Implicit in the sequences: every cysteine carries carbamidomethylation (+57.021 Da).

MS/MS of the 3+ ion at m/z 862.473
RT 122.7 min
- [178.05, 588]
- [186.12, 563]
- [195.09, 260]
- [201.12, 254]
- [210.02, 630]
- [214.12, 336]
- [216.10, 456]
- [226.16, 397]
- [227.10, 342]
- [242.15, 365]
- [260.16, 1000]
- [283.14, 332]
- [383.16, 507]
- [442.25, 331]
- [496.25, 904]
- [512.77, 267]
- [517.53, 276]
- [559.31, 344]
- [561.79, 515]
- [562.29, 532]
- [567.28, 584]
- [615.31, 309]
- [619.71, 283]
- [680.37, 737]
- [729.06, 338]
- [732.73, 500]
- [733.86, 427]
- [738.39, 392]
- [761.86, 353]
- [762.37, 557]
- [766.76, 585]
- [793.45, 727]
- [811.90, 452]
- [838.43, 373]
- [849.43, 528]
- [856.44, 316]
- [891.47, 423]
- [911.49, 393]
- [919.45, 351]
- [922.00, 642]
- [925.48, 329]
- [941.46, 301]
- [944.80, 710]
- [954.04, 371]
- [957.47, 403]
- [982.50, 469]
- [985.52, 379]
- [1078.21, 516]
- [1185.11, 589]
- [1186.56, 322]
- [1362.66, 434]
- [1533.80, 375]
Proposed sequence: STHGLAILGPENPKIAKDPSWIIQ (fairly high)
Calculated mass: 2584.4013 Da; Share of listed intensity explained: 25%; From protein: Presequence protease, mitochondrial (PITRM1, Q5JRX3); Protein positions: 1014-1037; Taxon: Homo sapiens; Measured neutral mass: 2584.397 Da; Residues the ladder does not order: S1-G4, G9-D18, P19-S20, W21-I22, I23-Q24
Annotated peaks: 260.16 is y2; 559.31 is y4; 383.16 is b4; 496.25 is b5; 567.28 is b6; 680.37 is b7; 793.45 is b8; 922.00 is b18(2+); 242.15 is y2-H2O

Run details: Organisms in this study: Homo sapiens and Mus musculus. Digest: trypsin. The instrument was Q Exactive.